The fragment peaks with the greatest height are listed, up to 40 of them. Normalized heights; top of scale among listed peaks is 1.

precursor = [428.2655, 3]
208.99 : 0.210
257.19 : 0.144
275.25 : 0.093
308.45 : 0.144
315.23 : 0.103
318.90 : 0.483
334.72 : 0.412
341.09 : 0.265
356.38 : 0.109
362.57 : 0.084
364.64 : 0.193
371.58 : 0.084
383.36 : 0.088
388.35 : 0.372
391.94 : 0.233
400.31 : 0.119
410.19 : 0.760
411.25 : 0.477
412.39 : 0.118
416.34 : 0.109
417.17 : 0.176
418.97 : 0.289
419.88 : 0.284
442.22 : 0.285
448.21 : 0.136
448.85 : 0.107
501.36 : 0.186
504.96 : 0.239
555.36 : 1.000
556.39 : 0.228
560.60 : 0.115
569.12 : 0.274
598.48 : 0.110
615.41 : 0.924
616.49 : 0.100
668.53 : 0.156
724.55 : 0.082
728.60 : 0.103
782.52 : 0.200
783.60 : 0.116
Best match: RGLDILNIIQK, probability 0.99
Modifications: none
Formula: C57H103N17O16
Share of listed intensity explained: 55%
Measured neutral mass: 1281.775 Da
Order not fixed by the main ion series: R1-D4
What each peak is: b5 at 555.36, y5 at 615.41, b6++ at 334.72, y3 at 388.35, b4 at 442.22, b10++ at 569.12, b9++ at 504.96, b7++ at 391.94, b5 isotope at 556.39, b7 at 782.52, y4 at 501.36, b6 at 668.53, y2-H2O at 257.19, y5++ at 308.45, b8++ at 448.21, b7 isotope at 783.60, y6 at 728.60, y5 isotope at 616.49, y2 at 275.25

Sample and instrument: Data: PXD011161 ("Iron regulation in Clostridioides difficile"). Organism(s): Clostridioides difficile 050-P50-2011. Conditions of this sample: material: cells (cytoplasmic proteome); genotype: wild type; treatment: high iron; dose: 15 µM iron; time: exponential growth phase; medium: Clostridium difficile minimal medium (CDMM). For digestion, trypsin was used. Precursors were fragmented using CID; instrument: LTQ Orbitrap Elite. Fragment m/z values are accurate only to about 0.5.